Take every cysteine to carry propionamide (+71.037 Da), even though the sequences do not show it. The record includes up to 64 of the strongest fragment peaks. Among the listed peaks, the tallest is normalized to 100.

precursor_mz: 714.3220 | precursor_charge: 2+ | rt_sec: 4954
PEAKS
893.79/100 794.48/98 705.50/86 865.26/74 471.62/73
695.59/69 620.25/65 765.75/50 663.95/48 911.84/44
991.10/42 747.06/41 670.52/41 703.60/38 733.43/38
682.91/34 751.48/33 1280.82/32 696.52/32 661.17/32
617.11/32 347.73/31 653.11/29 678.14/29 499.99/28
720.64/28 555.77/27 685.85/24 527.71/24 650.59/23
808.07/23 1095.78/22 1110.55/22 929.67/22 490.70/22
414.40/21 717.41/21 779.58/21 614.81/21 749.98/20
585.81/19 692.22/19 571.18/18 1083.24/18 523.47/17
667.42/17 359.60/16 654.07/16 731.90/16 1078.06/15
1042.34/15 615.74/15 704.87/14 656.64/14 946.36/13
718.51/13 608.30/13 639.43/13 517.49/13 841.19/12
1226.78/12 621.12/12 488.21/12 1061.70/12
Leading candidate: QGDSFVCGPFSGR
Conf.: 90%
Also possible: none
Modifications: only the fixed ones; Formula: C61H90N18O20S; Calculated monoisotopic mass: 1426.6299 Da; Precursor mass error: -0.4 ppm; Backbone bonds with an ion: 4 of 12; Source protein: Translation initiation factor IF-2 (infB, A0ABQ0EC48); Location: 700-712; Neutral mass: 1426.629 Da
Identified fragments:
y6 620.25
y6 isotope 621.12
y12++ 650.59
p-H2O++ 705.50
y7 794.48
b8 865.26
y10-NH3 1110.55

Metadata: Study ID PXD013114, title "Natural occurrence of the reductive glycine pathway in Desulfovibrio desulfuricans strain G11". The sample was prepared from Desulfovibrio falkowii. Sample conditions: strain: G11 (DSM 7057); material: cells; medium: heterotrophic (acetate/H2/CO2/sulphate); time: late exponential phase. Enzymatic digestion was performed using trypsin. Instrument used: LTQ Orbitrap. Fragmentation used: CID. Fragment masses are of low resolution, good to about 0.5 m/z.